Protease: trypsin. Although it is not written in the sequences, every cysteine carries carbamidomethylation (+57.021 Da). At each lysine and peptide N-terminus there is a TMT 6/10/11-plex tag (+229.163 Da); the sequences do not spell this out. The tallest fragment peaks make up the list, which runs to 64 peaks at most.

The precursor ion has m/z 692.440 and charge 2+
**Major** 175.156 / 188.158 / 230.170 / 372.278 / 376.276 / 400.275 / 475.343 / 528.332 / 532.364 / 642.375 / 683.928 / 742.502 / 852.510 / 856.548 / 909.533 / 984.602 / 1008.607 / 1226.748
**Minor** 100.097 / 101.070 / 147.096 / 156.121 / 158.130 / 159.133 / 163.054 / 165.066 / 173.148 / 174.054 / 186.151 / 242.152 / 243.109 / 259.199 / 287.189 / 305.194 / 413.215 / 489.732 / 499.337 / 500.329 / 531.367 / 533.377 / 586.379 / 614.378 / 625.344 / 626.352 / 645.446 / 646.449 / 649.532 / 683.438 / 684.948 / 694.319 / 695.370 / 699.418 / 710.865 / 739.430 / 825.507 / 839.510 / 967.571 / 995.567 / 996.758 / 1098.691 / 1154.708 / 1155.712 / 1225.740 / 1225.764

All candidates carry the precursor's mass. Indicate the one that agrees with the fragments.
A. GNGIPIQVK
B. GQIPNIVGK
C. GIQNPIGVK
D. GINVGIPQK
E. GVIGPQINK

(C)

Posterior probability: 99%
Assigned peaks:
mz,ion
101.070,immonium Q
230.170,whole tag
243.109,QN internal
259.199,a1
287.189,b1
372.278,a2
376.276,y1
400.275,b2
475.343,y2
528.332,b3
532.364,y3
614.378,a4
625.344,b4-NH3
642.375,b4
645.446,y4
683.438,parent-H2O++
683.928,parent-NH3++
739.430,b5
742.502,y5
839.510,y6-NH3
852.510,b6
856.548,y6
909.533,b7
967.571,y7-NH3
984.602,y7
1008.607,b8